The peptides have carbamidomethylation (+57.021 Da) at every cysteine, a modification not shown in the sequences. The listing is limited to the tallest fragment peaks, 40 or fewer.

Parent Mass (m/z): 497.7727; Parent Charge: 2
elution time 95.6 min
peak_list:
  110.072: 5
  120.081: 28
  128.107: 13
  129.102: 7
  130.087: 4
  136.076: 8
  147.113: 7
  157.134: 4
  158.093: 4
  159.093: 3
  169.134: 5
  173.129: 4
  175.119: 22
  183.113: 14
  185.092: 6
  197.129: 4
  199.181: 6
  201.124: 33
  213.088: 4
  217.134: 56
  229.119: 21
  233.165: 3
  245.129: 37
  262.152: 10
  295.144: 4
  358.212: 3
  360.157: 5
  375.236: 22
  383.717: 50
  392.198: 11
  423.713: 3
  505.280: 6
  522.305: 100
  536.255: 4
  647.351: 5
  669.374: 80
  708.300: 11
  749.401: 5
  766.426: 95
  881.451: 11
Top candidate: IDPFFLSR
Match confidence: high, 99%
Modified residues: none
Theoretical neutral mass: 993.5284 Da
Share of listed intensity explained: 85%
Cleavages seen: 7 of 7
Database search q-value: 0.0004
Measured neutral mass: 993.531 Da
Stretches of unproven order: none
Peak assignments:
imm F 120.081
y1-NH3 158.093
y1 175.119
internal-DP-CO 185.092
a2 201.124
internal-DP 213.088
internal-PF-CO 217.134
b2 229.119
internal-PF 245.129
y2 262.152
internal-FF 295.144
y3-NH3 358.212
internal-DPF 360.157
y3 375.236
y6^2 383.717
internal-PFF 392.198
y4-NH3 505.280
y4 522.305
y5 669.374
y6-NH3 749.401
y6 766.426
y7 881.451

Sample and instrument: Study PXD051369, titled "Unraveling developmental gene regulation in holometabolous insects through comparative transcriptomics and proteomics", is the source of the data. Source species: Bombyx mori. Sample conditions: material: whole animal; time: pupa, day 3 post-pupation; stage: pupa. The digestion used trypsin. Tandem mass spectra were obtained on Orbitrap Exploris 480 by means of HCD fragmentation.